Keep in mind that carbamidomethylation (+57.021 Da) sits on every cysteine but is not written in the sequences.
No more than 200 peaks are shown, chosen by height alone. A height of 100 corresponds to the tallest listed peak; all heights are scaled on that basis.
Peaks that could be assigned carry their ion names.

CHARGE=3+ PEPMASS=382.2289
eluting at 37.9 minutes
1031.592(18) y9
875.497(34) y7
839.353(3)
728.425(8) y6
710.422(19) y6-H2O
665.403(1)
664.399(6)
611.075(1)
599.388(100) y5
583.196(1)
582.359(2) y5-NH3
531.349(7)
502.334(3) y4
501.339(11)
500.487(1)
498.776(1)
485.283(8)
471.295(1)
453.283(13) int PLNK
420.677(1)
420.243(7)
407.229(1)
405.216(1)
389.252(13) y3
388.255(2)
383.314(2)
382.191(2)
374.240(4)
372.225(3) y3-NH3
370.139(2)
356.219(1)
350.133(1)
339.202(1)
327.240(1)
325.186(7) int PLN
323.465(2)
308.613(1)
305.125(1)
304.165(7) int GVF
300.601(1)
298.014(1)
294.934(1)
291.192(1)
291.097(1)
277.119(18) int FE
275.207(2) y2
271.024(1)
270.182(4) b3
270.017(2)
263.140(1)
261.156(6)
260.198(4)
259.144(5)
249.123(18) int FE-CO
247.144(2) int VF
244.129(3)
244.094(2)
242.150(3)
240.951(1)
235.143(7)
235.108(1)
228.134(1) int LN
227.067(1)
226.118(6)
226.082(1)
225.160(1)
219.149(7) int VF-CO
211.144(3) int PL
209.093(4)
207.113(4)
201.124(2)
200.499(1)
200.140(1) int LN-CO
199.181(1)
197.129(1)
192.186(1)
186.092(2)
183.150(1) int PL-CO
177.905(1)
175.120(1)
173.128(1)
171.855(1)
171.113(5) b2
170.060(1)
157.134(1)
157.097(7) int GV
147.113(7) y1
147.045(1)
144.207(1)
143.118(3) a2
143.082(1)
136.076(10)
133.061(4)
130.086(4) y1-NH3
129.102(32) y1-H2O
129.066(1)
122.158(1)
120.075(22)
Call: IGVFEPLNKK (99%)
Mods: none; Chemical formula: C54H89N13O14; Theoretical neutral mass: 1143.6652 Da; Intensity explained: 66%; Cleavages seen: 9 of 9; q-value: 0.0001; Observed mass: 1143.665 Da; Residues the ladder does not order: none

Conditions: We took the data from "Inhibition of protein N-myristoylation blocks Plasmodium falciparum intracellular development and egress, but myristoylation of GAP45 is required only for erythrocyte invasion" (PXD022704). The analysed material came from Plasmodium falciparum 3D7. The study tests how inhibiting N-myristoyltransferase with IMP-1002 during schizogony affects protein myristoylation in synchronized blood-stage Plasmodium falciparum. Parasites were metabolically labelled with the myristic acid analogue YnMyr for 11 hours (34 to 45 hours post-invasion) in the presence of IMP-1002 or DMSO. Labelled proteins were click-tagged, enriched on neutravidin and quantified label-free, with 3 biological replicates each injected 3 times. Proteolysis: trypsin. The data come from Q Exactive.